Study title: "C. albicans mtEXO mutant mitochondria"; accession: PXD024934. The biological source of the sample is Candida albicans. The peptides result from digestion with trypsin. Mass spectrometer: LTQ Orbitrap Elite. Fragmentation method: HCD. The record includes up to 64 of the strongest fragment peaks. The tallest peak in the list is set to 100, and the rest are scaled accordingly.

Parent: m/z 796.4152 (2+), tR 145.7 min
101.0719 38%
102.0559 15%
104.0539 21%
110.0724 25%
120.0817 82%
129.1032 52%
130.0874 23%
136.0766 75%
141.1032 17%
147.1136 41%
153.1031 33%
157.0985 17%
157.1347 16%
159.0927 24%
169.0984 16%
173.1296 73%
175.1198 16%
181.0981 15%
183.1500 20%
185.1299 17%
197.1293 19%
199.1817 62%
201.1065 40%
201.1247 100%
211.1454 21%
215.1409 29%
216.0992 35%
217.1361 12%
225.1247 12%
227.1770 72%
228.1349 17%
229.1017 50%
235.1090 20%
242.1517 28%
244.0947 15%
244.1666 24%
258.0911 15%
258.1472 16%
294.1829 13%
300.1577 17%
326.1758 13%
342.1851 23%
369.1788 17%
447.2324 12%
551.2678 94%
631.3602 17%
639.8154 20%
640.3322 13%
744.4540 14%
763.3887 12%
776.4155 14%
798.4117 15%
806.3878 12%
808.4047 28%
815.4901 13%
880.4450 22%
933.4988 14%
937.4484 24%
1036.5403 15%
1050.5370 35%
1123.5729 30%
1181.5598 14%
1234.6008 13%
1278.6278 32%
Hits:
1. SIIPMLESGLPC[Carbamidomethyl]FK - almost certain, 99%
Chemical formula: C72H118N16O20S2; Calculated mass: 1590.8150 Da; Mass error: +0.5 ppm; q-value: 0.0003; Protein: 1-phosphatidylinositol 4-kinase (STT4, A0A1D8PTE0); Residues: 1862-1875; Taxon: Candida albicans; Neutral mass: 1590.816 Da; Order not shown by the fragments: S1-I2, P4-M5, S8-L10, P11-C12
Peak assignments: 147.1136 (y1); 294.1829 (y2); 551.2678 (y4); 808.4047 (y7); 937.4484 (y8); 1050.5370 (y9); 1278.6278 (y11); 639.8154 (y11^2); 201.1247 (b2); 129.1032 (y1-H2O); 130.0874 (y1-NH3); 173.1296 (a2); 258.1472 (internal SGL); 342.1851 (internal IPM); 102.0559 (imm E); 104.0539 (imm M); 120.0817 (imm F)